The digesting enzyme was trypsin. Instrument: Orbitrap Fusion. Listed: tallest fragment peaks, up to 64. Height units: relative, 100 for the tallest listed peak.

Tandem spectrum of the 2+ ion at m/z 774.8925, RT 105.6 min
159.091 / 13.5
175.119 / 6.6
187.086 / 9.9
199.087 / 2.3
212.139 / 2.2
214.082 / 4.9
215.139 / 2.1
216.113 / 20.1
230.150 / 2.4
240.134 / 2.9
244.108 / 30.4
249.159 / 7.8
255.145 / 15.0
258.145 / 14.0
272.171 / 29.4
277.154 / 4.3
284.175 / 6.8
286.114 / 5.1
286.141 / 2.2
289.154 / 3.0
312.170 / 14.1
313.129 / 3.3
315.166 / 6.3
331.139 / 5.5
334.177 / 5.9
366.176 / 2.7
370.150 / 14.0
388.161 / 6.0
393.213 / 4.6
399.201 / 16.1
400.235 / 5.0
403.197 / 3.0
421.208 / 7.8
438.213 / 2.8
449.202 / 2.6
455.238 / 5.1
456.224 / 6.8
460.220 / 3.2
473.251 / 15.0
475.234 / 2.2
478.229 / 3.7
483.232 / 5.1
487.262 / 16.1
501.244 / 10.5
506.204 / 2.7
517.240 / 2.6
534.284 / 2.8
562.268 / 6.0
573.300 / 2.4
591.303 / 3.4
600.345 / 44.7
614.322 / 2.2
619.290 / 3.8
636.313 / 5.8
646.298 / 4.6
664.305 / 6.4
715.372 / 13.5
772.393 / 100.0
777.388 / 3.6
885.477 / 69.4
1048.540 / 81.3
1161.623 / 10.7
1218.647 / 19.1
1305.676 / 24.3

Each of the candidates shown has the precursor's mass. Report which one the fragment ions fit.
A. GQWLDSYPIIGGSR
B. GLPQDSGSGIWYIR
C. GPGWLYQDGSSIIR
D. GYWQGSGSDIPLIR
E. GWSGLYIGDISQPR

Answer: E
How many b and y ions does each candidate match? 1 for A, 1 for B, 1 for C, 1 for D and 17 for E.

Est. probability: 0.99
Fragment annotation: y1 (175.12), y2 (272.17), y4 (487.26), y5 (600.35), y6 (715.37), y7 (772.39), y8 (885.48), y9 (1048.54), y10 (1161.62), y11 (1218.65), y12 (1305.68), b2 (244.11), b3 (331.14), b4 (388.16), b5 (501.24), b6 (664.31), b7 (777.39), y2-NH3 (255.15), b3-H2O (313.13), b4-H2O (370.15), b5-H2O (483.23), b6-H2O (646.30), a2 (216.11), a5 (473.25), a6 (636.31), internal SGL-H2O (240.13), internal LY-CO (249.16), internal SGL (258.15), internal LY (277.15), internal IGD (286.14), internal GLY (334.18), internal SGLY (421.21), internal YIGD (449.20), immonium W (159.09)